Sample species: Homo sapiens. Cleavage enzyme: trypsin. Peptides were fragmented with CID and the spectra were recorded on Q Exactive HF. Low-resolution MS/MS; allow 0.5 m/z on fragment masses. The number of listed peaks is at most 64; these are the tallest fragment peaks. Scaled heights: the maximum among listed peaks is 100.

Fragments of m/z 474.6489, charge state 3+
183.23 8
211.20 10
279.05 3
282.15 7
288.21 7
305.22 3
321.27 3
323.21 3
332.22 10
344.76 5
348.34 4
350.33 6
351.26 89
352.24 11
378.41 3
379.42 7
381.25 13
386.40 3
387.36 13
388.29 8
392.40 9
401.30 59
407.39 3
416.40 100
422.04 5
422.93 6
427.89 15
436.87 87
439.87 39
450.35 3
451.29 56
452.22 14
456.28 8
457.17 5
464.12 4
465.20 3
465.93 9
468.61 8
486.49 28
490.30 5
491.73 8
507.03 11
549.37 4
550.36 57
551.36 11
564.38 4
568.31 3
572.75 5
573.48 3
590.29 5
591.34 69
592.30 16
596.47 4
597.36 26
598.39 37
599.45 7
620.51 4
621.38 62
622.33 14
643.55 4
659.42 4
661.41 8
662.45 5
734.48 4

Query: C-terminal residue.
Lysine, K.

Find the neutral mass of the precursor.
With 1.00728 as the proton mass, (m/z − 1.00728) × 3 = 1420.925 Da.

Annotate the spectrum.
451.29 (y(1)) | 550.36 (y(2)) | 621.38 (y(3)) | 734.48 (y(4)) | 416.40 (y(5)(2+)) | 591.34 (b(3)) | 344.76 (b(4)(2+)) | 401.30 (b(5)(2+)) | 436.87 (b(6)(2+)) | 486.49 (b(7)(2+)) | 392.40 (b(5)-18(2+)) | 427.89 (b(6)-18(2+)) | 452.22 (y(1) iso1) | 551.36 (y(2) iso1) | 592.30 (b(3) iso1) | 622.33 (y(3) iso1)

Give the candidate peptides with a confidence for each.
TGK(tmtpro)PIAVK(tmtpro) [99%]

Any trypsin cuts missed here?
The peptide contains none.